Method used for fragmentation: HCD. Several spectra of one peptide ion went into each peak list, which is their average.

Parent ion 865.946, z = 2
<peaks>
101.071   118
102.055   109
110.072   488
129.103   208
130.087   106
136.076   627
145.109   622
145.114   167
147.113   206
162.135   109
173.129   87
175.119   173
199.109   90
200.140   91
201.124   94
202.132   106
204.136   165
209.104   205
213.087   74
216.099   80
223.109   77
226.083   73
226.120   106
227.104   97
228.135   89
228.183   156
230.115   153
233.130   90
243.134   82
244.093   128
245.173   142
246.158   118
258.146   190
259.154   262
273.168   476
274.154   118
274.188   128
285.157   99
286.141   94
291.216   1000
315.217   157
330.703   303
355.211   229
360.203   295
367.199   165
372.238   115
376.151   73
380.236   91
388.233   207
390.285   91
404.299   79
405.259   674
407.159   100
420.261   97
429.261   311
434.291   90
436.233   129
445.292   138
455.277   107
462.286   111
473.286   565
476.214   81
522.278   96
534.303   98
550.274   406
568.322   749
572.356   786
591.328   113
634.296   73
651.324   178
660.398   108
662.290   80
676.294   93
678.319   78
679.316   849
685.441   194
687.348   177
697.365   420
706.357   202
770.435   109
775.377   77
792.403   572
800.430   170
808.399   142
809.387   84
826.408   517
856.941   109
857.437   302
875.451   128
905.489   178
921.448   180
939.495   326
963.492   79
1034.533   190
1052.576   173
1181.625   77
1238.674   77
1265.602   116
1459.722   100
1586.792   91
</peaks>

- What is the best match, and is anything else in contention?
  (itraq4)-QYNELIEEYNK(itraq4) (confidence 99%)

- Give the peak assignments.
  y1 291.216
b4 679.316
y3 568.322
y2 405.259
imm. Y 136.076
tag ion 145.109
b5 792.403
y5 826.408
b1 273.168
y4 697.365
b3 550.274
y6 939.495
precursor-17^2 857.437
y2-17 388.233
b7 1034.533
b6 905.489
a4 651.324
y7 1052.576
y5-18 808.399
a1 245.173
b2 436.233
y1-17 274.188
internal NE 244.093
imm. Q 101.071
precursor-18^2 856.941
imm. E 102.055
internal YNE 407.159
a3 522.278
y5-17 809.387
internal EL 243.134
b4-17 662.290
internal NE-28 216.099
y8 1181.625
b5-17 775.377
internal NE-18 226.083